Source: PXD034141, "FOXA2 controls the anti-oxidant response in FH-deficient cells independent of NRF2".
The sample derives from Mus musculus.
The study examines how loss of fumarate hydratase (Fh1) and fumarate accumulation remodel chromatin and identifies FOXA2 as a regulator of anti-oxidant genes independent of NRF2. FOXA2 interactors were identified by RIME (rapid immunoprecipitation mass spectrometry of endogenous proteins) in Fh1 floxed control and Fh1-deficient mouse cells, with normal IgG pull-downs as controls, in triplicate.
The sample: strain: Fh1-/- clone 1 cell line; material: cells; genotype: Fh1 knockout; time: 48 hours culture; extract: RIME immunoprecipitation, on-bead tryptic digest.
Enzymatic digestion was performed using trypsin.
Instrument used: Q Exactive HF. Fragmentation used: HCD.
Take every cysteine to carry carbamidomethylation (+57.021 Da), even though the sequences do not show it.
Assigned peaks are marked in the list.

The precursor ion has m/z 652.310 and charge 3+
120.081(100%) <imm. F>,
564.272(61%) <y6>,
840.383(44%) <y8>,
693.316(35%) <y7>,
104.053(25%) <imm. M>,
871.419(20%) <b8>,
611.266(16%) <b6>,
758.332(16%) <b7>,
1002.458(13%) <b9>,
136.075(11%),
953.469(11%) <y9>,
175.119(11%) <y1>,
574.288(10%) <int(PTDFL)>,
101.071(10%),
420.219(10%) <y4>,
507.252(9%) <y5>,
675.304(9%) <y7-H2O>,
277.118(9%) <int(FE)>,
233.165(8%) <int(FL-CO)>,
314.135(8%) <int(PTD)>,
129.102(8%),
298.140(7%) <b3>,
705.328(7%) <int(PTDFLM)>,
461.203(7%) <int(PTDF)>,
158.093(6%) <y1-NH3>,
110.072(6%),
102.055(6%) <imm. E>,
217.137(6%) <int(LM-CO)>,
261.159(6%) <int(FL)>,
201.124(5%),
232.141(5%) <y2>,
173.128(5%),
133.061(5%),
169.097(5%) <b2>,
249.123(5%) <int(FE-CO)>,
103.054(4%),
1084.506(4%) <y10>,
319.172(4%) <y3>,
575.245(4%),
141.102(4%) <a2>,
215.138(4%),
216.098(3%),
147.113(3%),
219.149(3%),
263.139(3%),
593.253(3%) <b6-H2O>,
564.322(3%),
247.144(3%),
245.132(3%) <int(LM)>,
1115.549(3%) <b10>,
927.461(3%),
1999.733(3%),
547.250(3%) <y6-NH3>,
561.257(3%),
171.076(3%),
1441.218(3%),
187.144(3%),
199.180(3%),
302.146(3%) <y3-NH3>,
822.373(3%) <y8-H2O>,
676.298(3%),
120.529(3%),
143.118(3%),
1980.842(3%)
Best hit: PAEPTDFLMLFEGSTSGR
Confidence in the match: confident
Also possible: none found
Molecular formula: C86H131N21O29S | Theoretical neutral mass: 1953.9142 Da | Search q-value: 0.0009 | Species: Mus musculus | Residues the ladder does not order: P1-A2, P4-D6